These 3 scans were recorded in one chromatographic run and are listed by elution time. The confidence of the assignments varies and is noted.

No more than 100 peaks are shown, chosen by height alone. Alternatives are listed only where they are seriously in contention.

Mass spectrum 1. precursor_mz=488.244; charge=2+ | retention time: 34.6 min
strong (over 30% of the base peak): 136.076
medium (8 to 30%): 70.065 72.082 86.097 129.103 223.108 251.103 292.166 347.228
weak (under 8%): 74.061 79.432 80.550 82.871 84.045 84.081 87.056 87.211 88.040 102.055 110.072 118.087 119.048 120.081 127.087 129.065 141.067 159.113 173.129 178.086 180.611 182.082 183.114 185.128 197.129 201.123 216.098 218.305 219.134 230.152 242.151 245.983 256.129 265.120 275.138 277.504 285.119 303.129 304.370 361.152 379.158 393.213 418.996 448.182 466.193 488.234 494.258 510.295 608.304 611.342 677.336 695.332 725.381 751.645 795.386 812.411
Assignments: 118.09 [y1]; 219.13 [y2]; 347.23 [y3]; 510.30 [y4]; 611.34 [y5]; 725.38 [y6]; 812.41 [y7]; 251.10 [b2]; 466.19 [b4]; 201.12 [y2-H2O]; 795.39 [y7-NH3]; 448.18 [b4-H2O]; 223.11 [a2]; 216.10 [internal-NT]; 230.15 [internal-KT]; 265.12 [internal-TY]; 285.12 [internal-SNT-H2O]; 292.17 [internal-YK]; 303.13 [internal-SNT]; 393.21 [internal-TYK]; 494.26 [internal-TYKT]; 72.08 [immonium V]; 74.06 [immonium T]; 84.08 [immonium K-NH3]; 87.06 [immonium N]; 136.08 [immonium Y]
Top hit: YSNTYKTV
Confidence: high
PTMs: none; Chemical formula: C44H66N10O15; Theoretical neutral mass: 974.4709 Da; Backbone bonds with an ion: 7 of 7; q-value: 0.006; Protein match: BLOC-2 complex member HPS3 (HPS3, Q969F9)

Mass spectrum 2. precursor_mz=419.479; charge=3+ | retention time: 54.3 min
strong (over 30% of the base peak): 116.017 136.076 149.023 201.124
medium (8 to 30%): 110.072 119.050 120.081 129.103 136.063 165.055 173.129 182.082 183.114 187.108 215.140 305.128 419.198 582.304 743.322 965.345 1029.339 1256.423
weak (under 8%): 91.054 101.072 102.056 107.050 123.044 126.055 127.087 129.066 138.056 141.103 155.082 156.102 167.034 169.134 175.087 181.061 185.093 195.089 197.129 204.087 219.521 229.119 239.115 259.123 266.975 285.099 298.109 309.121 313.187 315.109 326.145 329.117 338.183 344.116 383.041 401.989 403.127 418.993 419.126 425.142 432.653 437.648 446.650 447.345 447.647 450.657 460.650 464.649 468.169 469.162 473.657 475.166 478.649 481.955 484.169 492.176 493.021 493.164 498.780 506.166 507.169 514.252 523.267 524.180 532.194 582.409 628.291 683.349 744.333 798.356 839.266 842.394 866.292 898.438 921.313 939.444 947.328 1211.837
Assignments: no ion series assigned
Top hit: unidentified

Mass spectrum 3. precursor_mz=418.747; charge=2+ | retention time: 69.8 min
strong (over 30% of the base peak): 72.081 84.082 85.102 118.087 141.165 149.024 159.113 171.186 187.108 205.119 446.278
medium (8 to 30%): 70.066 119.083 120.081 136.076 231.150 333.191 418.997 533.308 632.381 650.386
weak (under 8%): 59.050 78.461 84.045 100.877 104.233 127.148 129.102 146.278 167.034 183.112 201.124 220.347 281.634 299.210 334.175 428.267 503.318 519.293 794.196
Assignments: 118.09 [y1]; 205.12 [y2]; 503.32 [y5]; 650.39 [y6]; 187.11 [b2]; 334.18 [b3]; 519.29 [b5]; 632.38 [b6]; 159.11 [a2]; 183.11 [internal-IS-H2O]; 201.12 [internal-IS]; 299.21 [internal-KGI]; 333.19 [internal-FKG]; 446.28 [internal-FKGI]; 72.08 [immonium V]; 84.08 [immonium K-NH3]; 120.08 [immonium F]
Top hit: SVFKGISV
Confidence: fairly high
PTMs: none; Chemical formula: C39H65N9O11; Theoretical neutral mass: 835.4804 Da; Backbone bonds with an ion: 5 of 7; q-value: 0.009; Protein match: HEAT repeat-containing protein 1 (HEATR1, Q9H583)

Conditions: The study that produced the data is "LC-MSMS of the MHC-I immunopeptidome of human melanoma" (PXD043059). Origin (species): Homo sapiens. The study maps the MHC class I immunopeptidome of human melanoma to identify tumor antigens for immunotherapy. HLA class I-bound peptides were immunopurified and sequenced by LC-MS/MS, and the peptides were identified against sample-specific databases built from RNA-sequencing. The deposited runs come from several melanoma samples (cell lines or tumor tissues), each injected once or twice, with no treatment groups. Recorded for this sample: extract: MHC class I immunoprecipitated peptides. The spectra come from peptides that were not subjected to protease digestion. Spectra were acquired on orbitrap.